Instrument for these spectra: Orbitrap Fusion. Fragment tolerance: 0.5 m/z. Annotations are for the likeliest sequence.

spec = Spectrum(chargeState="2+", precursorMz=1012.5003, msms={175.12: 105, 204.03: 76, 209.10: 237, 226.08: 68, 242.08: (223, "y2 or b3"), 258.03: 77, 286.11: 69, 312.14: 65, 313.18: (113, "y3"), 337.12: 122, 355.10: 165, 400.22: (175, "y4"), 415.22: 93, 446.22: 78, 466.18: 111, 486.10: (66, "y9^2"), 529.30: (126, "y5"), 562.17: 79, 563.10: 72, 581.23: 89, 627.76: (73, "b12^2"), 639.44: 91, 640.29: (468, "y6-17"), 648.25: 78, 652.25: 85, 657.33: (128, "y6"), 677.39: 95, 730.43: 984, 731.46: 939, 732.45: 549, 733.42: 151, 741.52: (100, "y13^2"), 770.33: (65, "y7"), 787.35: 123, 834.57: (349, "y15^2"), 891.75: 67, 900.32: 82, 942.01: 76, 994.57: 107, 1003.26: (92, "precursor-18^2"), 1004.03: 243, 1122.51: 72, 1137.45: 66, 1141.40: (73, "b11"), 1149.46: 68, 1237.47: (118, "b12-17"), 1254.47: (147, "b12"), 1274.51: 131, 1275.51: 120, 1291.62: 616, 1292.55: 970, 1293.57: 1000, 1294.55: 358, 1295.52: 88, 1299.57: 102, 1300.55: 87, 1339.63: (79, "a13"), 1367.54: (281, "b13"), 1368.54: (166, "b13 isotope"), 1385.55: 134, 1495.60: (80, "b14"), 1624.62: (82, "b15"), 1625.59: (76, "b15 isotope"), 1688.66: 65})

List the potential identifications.
VAADGESR[Label:13C(6)15N(4)]EESLIQESASK[Label:13C(6)15N(2)] - 98%

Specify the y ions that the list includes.
y3, y4, y5, y6, y7, y9, y13 and y15.

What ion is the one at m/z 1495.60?
m/z 1495.60 is due to b14, that is, the first 14 residues (VAADGESREESLIQ), charge 1+.